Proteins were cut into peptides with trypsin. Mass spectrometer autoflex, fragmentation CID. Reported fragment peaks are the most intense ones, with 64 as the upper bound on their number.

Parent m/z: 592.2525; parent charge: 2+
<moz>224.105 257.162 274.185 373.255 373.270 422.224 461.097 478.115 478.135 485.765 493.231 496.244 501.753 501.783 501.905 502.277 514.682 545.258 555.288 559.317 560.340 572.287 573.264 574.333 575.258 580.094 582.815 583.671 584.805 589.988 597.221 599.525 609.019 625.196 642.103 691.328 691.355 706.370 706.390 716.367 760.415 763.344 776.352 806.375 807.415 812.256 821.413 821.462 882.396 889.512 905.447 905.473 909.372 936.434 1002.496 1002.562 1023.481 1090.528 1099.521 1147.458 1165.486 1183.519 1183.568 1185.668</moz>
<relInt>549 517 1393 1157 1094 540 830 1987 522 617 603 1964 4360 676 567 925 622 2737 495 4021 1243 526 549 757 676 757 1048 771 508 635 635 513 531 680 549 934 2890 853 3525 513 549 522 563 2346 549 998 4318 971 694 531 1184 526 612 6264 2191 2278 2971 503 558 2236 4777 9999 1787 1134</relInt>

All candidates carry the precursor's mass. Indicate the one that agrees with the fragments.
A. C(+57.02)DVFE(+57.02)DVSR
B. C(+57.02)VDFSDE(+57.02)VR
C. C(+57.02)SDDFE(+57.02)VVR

C fits best.

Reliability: 90%
Fragment assignments:
ion	m/z
y2+	274.19
y3+	373.26
y4+	559.32
y5+	706.39
y6+	821.41
y7+	936.43
y8+	1023.48
b4+	478.12
b5+	625.20
y2-NH3+	257.16